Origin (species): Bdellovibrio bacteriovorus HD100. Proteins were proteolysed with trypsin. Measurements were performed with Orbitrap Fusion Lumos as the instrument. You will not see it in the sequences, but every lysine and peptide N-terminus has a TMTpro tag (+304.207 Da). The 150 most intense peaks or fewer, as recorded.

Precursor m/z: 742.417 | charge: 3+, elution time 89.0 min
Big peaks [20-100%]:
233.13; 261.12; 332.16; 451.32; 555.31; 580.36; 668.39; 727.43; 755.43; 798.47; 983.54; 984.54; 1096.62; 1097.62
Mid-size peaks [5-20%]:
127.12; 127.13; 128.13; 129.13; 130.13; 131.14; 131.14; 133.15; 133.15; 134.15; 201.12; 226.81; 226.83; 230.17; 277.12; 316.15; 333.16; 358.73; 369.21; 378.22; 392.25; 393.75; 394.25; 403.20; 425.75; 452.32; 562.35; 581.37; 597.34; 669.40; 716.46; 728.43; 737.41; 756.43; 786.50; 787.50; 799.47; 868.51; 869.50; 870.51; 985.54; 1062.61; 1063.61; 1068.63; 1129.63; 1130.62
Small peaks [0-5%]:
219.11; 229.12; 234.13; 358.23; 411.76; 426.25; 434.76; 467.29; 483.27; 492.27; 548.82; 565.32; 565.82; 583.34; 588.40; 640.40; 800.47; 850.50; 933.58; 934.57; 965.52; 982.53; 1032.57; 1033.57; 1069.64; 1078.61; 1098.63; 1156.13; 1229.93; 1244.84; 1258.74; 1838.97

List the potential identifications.
SYLSLDLPYAAFEK
Match confidence: confident

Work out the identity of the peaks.
b6 = 983.54; b6 isotope = 984.54; y2 = 580.36; b7 = 1096.62; y3 = 727.43; y1 = 451.32; int(PYA) = 332.16; y4 = 798.47; b3 = 668.39; int(PY-CO) = 233.13; b7 isotope = 1097.62; b4 = 755.43; int(PY) = 261.12; b2 = 555.31; y5 = 869.50; b4-H2O = 737.41; tag reporter = 130.13; tag reporter = 131.14; y3 isotope = 728.43; int(SLD) = 316.15; y4 isotope = 799.47; tag reporter = 133.15; tag reporter = 127.13; b3 isotope = 669.40; tag reporter = 128.13; tag reporter = 133.15; b4 isotope = 756.43; y7 = 1129.63; y5 isotope = 870.51; y2 isotope = 581.37; int(PYAA) = 403.20; tag reporter = 127.12; y2-H2O = 562.35; b5 = 868.51; y7 isotope = 1130.62; tag reporter = 131.14; tag reporter = 129.13; b6 2nd isotope = 985.54; tag reporter = 134.15; b1 = 392.25; int(LS) = 201.12; y1 isotope = 452.32; int(FE) = 277.12; int(PYA) isotope = 333.16; a7 = 1068.63; int(PY-CO) isotope = 234.13; b5-H2O = 850.50; y6 = 1032.57; a3 = 640.40; y6 isotope = 1033.57; y7++ = 565.32; b7 2nd isotope = 1098.63; a7 isotope = 1069.64; y7++ isotope = 565.82; int(LD) = 229.12; int(AF) = 219.11; b6-H2O = 965.52; b7-H2O = 1078.61; y4 2nd isotope = 800.47

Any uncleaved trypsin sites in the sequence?
Missed sites: 0.

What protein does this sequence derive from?
Swiss Army Knife 2H phosphoesterase domain-containing protein (Bd2054, Q6MLF7), residues 52 to 65.